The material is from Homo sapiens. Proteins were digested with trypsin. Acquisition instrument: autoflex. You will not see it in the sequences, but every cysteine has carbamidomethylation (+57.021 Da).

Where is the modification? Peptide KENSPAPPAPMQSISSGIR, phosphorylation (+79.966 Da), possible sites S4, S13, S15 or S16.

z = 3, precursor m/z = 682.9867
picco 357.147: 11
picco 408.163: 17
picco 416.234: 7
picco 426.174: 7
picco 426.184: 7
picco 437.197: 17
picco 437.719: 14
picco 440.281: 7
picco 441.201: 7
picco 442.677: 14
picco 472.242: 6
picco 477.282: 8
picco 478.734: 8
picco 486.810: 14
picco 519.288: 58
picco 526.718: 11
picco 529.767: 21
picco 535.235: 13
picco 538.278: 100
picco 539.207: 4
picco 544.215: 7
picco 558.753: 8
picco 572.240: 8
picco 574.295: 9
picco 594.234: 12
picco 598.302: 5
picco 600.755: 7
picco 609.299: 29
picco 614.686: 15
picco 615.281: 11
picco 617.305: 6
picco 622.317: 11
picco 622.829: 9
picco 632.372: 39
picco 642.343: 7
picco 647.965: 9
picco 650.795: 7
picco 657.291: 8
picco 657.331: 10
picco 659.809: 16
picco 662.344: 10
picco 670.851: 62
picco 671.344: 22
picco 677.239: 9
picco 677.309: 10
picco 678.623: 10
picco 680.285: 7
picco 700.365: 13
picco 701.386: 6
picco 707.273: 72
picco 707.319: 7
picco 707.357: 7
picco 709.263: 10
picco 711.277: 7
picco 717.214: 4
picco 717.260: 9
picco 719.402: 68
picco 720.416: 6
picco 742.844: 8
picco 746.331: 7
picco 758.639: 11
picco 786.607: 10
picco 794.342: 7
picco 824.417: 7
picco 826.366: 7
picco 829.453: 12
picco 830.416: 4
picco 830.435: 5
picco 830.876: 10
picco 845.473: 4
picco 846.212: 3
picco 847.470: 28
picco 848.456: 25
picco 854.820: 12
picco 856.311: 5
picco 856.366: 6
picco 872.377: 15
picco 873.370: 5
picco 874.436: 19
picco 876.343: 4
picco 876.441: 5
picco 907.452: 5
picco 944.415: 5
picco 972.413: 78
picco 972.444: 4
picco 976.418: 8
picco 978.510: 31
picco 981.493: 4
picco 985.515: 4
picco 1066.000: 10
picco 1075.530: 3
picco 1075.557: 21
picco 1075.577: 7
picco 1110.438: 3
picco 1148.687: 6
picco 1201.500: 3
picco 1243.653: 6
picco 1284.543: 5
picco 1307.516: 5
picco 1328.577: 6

The site turns out to be S4: KENS(+79.97)PAPPAPMQSISSGIR. When tested against y10 2+ at 538.278, b6 at 707.273 and b9 at 972.413, the placement at S4 holds and the placement at S13 does not. S4 fits y10 2+ at 538.278, b6 at 707.273 and b9 at 972.413; the alternative, S15, fails to. y10 2+ at 538.278, b6 at 707.273 and b9 at 972.413: consistent with S4, not with S16.

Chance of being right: 99%
Peak identities: 538.28: y10 2+, 972.41: b9, 707.27: b6, 719.40: y7, 670.85: y13 2+, 519.29: y5, 632.37: y6, 978.51: y9, 609.30: b6-H3PO4, 847.47: y8, 529.77: y10-NH3 2+, 1075.56: y10, 874.44: b9-H3PO4, 442.68: b8-NH3 2+, 437.72: b9-H3PO4 2+, 535.24: b10 2+, 829.45: y8-H2O, 622.32: y12 2+, 526.72: b10-NH3 2+, 677.31: prec-NH3 3+, 662.34: y13-NH3 2+, 600.76: b11 2+, 441.20: b4-H3PO4, 1243.65: y12, 701.39: y7-H2O, 1328.58: b12, 830.44: y8-NH3, 944.42: a9